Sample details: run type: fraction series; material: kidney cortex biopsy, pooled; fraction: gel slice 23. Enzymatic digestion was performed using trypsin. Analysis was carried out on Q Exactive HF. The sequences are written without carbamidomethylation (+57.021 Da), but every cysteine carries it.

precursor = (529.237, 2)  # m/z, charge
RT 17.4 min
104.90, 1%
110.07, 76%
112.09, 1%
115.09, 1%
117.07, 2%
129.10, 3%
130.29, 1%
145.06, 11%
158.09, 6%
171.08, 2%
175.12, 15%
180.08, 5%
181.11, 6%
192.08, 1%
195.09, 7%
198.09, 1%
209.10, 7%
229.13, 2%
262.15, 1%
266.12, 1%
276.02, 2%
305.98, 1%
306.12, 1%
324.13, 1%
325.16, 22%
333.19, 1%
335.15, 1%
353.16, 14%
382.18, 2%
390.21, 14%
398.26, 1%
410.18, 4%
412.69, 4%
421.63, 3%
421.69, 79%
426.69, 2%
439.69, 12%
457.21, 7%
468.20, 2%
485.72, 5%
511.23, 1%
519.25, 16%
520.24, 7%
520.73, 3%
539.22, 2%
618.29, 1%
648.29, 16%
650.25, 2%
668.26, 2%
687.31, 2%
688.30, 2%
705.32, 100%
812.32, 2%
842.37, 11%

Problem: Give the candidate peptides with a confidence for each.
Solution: SGAHGEEGSAR (confidence 0.99)

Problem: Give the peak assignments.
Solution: 110.07 is H immonium, 112.09 is R-NH3 immonium, 117.07 is a2, 145.06 is b2, 158.09 is y1-NH3, 175.12 is y1, 181.11 is internal-AH-CO, 195.09 is internal-HG, 198.09 is b3-H2O, 209.10 is internal-AH, 229.13 is y2-NH3, 266.12 is internal-GAH, 325.16 is a4, 333.19 is y3, 335.15 is b4-H2O, 353.16 is b4, 382.18 is a5, 390.21 is y4, 410.18 is b5, 412.69 is y8-H2O++, 421.69 is y8++, 457.21 is y9++, 485.72 is y10++, 511.23 is a6, 519.25 is y5, 520.24 is precursor-H2O++, 520.73 is precursor-NH3++, 539.22 is b6, 648.29 is y6, 650.25 is b7-H2O, 668.26 is b7, 687.31 is y7-H2O, 705.32 is y7, 812.32 is b9, 842.37 is y8

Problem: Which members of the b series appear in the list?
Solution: b2, b4, b5, b6, b7 and b9.

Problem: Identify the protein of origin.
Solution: Cytochrome c oxidase subunit 6A1, mitochondrial (COX6A1, P12074), residues 26 to 36.

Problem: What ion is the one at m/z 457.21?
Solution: That peak, m/z 457.21, is y9++: the last 9 residues (AHGEEGSAR), charge 2+.

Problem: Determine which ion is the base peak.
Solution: m/z 705.32 corresponds to y7, i.e. the last 7 residues (GEEGSAR), charge 1+.